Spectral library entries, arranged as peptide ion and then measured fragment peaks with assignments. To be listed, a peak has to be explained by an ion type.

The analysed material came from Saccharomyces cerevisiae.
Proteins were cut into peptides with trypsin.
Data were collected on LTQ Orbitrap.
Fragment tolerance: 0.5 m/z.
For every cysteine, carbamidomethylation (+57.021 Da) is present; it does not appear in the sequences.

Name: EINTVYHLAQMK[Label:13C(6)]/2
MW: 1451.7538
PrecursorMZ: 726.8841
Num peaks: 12
440.3 42 b_4-H2O
539.4 83 b_5-H2O
596.6 68 y_5
605.9 132 y_10++
662.4 54 y_11++
702.3 43 b_6-H2O
703.3 48 b_6-NH3
718.0 999 precursor-H2O++
896.5 402 y_7
995.6 85 y_8
1096.6 42 y_9
1210.6 44 y_10
Est. probability: 99%